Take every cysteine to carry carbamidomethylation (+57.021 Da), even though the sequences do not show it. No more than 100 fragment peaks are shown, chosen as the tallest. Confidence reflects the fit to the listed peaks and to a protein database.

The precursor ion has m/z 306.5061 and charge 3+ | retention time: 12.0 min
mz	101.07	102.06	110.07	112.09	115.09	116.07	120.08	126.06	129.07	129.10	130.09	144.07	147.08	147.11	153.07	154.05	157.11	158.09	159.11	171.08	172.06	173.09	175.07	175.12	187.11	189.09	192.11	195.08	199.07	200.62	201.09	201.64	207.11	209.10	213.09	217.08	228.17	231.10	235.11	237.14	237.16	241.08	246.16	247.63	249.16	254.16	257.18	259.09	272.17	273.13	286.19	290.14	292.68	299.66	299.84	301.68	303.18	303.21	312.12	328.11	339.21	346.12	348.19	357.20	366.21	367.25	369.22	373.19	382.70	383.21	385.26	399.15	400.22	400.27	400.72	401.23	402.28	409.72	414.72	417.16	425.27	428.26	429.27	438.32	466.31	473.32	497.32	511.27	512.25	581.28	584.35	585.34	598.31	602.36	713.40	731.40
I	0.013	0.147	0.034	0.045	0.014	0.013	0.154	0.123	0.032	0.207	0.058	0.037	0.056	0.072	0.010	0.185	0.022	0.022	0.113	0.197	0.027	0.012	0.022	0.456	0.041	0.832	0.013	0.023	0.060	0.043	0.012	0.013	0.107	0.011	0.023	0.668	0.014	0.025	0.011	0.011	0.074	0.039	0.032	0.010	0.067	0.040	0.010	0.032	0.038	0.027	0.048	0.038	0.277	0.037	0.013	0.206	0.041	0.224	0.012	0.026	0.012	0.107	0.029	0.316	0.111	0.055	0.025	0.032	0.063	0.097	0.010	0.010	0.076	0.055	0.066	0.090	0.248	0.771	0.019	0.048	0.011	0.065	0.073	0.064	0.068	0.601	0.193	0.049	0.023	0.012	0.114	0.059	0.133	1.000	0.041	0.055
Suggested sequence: VSEEAVKR (prob. 99%)
PTMs: none; Share of listed intensity explained: 68%; Cleavages seen: 7 of 7; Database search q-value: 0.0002; From protein: Protein phosphatase 1B (Ppm1b, P36993); Residues: 301-308; Protein's organism: Mus musculus; Residues whose order the peaks leave open: none
Assigned peaks: 102.06: Imm-E; 112.09: Imm-R-NH3; 157.11: y(1)-H2O; 158.09: y(1)-NH3; 159.11: a(2); 173.09: int(EA-CO); 175.12: y(1); 187.11: b(2); 189.09: int(SE-CO); 199.07: int(SE-H2O); 201.09: int(EA); 201.64: y(3) 2+; 217.08: int(SE); 228.17: int(VK); 231.10: int(EE-CO); 237.16: y(4) 2+; 241.08: int(EE-H2O); 259.09: int(EE); 286.19: y(2)-NH3; 292.68: y(5)-H2O 2+; 301.68: y(5) 2+; 303.21: y(2); 328.11: int(SEE-H2O); 346.12: int(SEE); 357.20: y(6)-H2O 2+; 366.21: y(6) 2+; 385.26: y(3)-NH3; 400.72: y(7)-H2O 2+; 402.28: y(3); 409.72: y(7) 2+; 417.16: int(SEEA); 473.32: y(4); 584.35: y(5)-H2O; 602.36: y(5); 713.40: y(6)-H2O; 731.40: y(6)

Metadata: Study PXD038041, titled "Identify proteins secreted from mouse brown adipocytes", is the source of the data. The sample was sourced from Mus musculus. The study looked for proteins secreted by brown adipocytes that could drive browning of white fat. Serum-free conditioned medium from differentiated immortalized mouse brown adipocytes was concentrated and profiled by gel-based LC-MS/MS proteomics to catalogue secreted proteins. Recorded for this sample: strain: immortalized brown preadipocytes; material: conditioned medium of differentiated brown adipocytes; medium: serum-free medium, 24 h; extract: 3-kDa concentrated secreted proteins, in-gel tryptic digest. Digestion enzyme: trypsin. Spectrometer: Q Exactive.